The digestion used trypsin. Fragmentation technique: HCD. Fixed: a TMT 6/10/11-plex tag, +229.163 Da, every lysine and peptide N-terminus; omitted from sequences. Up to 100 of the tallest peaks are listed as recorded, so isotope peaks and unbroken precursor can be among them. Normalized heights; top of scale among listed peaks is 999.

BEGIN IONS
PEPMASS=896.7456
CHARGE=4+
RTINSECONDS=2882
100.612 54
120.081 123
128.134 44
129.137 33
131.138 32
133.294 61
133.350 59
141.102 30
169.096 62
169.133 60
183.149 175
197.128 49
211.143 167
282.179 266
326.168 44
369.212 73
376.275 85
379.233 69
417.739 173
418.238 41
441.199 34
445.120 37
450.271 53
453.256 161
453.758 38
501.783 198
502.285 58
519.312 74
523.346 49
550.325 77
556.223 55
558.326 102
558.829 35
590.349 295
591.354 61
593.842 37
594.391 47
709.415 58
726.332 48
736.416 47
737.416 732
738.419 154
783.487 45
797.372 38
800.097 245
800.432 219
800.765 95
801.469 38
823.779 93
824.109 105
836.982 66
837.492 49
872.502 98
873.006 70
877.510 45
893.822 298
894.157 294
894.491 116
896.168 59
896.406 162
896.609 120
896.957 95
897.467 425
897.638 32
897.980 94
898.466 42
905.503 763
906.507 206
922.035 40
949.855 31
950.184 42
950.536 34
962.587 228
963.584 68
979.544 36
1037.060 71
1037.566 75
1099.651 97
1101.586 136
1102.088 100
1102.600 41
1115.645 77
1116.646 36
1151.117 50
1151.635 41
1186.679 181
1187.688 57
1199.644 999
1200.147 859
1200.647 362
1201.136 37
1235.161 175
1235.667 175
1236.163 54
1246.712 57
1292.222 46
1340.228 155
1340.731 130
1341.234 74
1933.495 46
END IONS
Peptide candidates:
1. AAFAFPAPIAPVEDDVAALELFHGPTLAFK (prob. 90%)
Elemental formula: C166[13C]8H261N35[15N]2O44; Share of listed intensity explained: 77%; Bond coverage: 19 of 29; Observed mass: 3582.953 Da; Order not shown by the fragments: A1-F3, P6-A7, P8-I9, L19-L21, G24-A28
Ions assigned: y20++ 1199.644, y20++ M+1 1200.147, b7 905.503, b5 737.416, y20++ M+2 1200.647, y23+++ 893.822, b4 590.349, y23+++ M+1 894.157, internal API 282.179, y20+++ 800.097, y7 962.587, y20+++ M+1 800.432, b7 M+1 906.507, b10 1186.679, y21++ 1235.161, y21++ M+1 1235.667, internal PI-CO 183.149, internal PI 211.143, b5 M+1 738.419, y18++ 1101.586, imm F 120.081, y23+++ M+2 894.491, y21+++ M+1 824.109, y13+++ 558.326, y18++ M+1 1102.088, y14++ 872.502, y8 1099.651, y20+++ M+2 800.765, y21+++ 823.779, y1 376.275, b9 1115.645, y8++ 550.325, y17++ M+1 1037.566, b3 519.312, internal GPTL 369.212, y17++ 1037.060, y14++ M+1 873.006, internal PAPI 379.233, y7 M+1 963.584, y13++ 836.982, internal PA 169.096, b4 M+1 591.354, internal PV-CO 169.133, y9 1246.712, b10 M+1 1187.688, internal PVEDD 556.223, y21++ M+2 1236.163, internal PAPIA 450.271, y19++ 1151.117, internal PV 197.128, y2 523.346, y11-NH3++ 736.416, a7 877.510, internal PVE 326.168, reporter 128.134, y25+++ M+1 950.184, y15++ 922.035, y12++ 801.469, y16++ 979.544, b9 M+1 1116.646, internal PVED 441.199, reporter 129.137, reporter 131.138, y25+++ 949.855, internal PA-CO 141.102